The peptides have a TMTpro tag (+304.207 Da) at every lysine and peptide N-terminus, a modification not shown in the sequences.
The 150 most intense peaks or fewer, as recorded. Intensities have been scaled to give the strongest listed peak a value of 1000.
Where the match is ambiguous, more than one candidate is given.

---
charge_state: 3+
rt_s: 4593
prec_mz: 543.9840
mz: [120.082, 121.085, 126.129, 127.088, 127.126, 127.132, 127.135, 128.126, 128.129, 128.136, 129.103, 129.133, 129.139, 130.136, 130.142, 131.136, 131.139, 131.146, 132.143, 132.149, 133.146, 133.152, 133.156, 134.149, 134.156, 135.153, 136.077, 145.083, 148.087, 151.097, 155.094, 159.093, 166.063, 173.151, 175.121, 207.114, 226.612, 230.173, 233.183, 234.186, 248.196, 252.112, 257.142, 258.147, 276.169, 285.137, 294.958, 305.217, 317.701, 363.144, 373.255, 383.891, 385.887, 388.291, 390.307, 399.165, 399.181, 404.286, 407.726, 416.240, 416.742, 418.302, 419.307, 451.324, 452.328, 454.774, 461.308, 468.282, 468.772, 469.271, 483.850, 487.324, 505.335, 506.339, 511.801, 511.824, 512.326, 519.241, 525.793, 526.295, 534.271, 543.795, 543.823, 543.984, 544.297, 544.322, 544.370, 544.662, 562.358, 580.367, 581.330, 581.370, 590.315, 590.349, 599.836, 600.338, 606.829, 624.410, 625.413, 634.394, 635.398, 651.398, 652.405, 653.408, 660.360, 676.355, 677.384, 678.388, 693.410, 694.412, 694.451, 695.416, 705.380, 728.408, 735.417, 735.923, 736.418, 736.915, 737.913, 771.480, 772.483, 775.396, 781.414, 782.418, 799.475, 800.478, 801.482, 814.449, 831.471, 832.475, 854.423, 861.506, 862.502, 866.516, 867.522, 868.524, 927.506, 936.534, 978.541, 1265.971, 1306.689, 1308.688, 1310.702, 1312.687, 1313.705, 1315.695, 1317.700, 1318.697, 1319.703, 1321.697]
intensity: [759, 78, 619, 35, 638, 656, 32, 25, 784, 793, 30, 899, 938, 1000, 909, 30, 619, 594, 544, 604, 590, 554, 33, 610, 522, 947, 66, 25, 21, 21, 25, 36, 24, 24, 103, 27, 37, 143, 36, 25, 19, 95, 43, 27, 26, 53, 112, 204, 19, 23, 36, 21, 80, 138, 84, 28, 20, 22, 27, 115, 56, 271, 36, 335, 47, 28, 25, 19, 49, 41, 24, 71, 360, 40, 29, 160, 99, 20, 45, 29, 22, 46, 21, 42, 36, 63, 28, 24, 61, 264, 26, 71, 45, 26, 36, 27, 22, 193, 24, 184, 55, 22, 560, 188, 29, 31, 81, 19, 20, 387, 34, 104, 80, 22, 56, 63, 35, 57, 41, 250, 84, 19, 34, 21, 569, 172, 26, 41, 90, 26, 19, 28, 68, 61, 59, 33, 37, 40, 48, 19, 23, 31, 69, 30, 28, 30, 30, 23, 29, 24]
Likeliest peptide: ISFFHNEK [near certain, 99%]
PTMs: only the fixed ones; Chemical formula: C64[13C]14H118N14[15N]4O19; Share of listed intensity explained: 86%; Observed mass: 1628.930 Da; Order not fixed by the main ion series: none
Labelled peaks: 120.082 -> F immonium, 121.085 -> F immonium M+1, 126.129 -> reporter ion, 127.126 -> reporter ion, 127.132 -> reporter ion, 127.135 -> reporter ion, 128.126 -> reporter ion, 128.129 -> reporter ion, 128.136 -> reporter ion, 129.133 -> reporter ion, 129.139 -> reporter ion, 130.136 -> reporter ion, 130.142 -> reporter ion, 131.136 -> reporter ion, 131.139 -> reporter ion, 131.146 -> reporter ion, 132.143 -> reporter ion, 132.149 -> reporter ion, 133.146 -> reporter ion, 133.152 -> reporter ion, 133.156 -> reporter ion, 134.149 -> reporter ion, 134.156 -> reporter ion, 135.153 -> reporter ion, 252.112 -> int HN, 257.142 -> int FH-CO, 285.137 -> int FH, 305.217 -> intact tag, 390.307 -> a_1, 399.181 -> int FHN, 407.726 -> y_4-NH3^2+, 416.240 -> y_4^2+, 416.742 -> y_4^2+ M+1, 418.302 -> b_1, 419.307 -> b_1 M+1, 451.324 -> y_1, 452.328 -> y_1 M+1, 468.772 -> b_5^2+, 469.271 -> b_5^2+ M+1, 487.324 -> b_2-H2O, 505.335 -> b_2, 506.339 -> b_2 M+1, 519.241 -> int SFFH, 525.793 -> b_6^2+, 526.295 -> b_6^2+ M+1, 543.984 -> parent^3+, 544.322 -> parent^3+ M+1, 562.358 -> y_2-H2O, 580.367 -> y_2, 581.370 -> y_2 M+1, 590.315 -> b_7^2+, 606.829 -> y_7^2+, 624.410 -> a_3, 625.413 -> a_3 M+1, 634.394 -> b_3-H2O, 635.398 -> b_3-H2O M+1, 652.405 -> b_3, 653.408 -> b_3 M+1, 677.384 -> y_3-NH3, 678.388 -> y_3-NH3 M+1, 694.412 -> y_3, 695.416 -> y_3 M+1, 771.480 -> a_4, 772.483 -> a_4 M+1, 799.475 -> b_4, 800.478 -> b_4 M+1, 801.482 -> b_4 M+2, 814.449 -> y_4-NH3, 831.471 -> y_4, 832.475 -> y_4 M+1, 936.534 -> b_5, 978.541 -> y_5

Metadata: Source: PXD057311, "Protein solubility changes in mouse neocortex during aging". Sampled organism(s): Mus musculus. Conditions of this sample: run type: fraction series; material: neocortex; fraction: basic pH fraction 30. Proteins were proteolysed with trypsin. Instrument: Orbitrap Exploris 480 (fragmentation by HCD).